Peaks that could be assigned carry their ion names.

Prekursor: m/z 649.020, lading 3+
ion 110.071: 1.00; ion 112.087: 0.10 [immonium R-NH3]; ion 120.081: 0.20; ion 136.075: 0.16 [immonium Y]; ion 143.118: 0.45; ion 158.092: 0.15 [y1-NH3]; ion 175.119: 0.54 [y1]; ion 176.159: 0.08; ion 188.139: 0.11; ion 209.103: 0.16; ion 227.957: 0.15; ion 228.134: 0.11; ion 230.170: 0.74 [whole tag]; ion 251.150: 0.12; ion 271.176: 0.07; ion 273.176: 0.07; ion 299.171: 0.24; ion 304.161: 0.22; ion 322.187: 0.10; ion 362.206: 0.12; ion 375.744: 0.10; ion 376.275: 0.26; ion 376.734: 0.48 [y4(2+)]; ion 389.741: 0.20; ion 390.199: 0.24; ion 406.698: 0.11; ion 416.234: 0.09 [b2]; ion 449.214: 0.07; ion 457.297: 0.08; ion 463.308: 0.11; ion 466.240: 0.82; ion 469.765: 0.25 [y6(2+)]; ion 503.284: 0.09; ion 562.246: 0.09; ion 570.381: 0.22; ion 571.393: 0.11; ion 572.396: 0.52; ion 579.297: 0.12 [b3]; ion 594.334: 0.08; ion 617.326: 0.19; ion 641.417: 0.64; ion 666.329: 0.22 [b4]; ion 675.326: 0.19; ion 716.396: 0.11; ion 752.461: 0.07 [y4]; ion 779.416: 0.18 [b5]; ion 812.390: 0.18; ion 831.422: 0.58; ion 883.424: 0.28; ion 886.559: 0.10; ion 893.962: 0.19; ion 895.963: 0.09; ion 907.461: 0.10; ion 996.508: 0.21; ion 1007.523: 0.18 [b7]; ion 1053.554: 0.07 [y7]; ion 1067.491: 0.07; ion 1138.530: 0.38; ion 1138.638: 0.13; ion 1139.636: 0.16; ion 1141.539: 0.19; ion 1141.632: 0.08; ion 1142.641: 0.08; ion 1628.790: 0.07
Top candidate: (+229.16)-GEYSLIDADGYK(+229.16)R 0.99
Mods: a TMT 6/10/11-plex tag on the N-terminus and a TMT 6/10/11-plex tag on K12
Formula: C81[13C]8H139N19[15N]2O27
Intensity explained: 25%
Bond coverage: 8 of 12
Neutral mass: 1944.038 Da
Order taken from the database: G1-E2, A8-D9, G10-K12

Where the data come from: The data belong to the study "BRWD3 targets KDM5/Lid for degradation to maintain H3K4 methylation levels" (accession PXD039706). The sample analysed here came from Drosophila melanogaster. Sample conditions: material: embryos; time: 18-24 h after egg laying; extract: anti-HA immunoprecipitation; mixed conditions: BRWD3-HA IP and Oregon-R control IP, 3 replicates each. Peptides were generated by digestion with trypsin. Instrument: Orbitrap Fusion (fragmentation by HCD).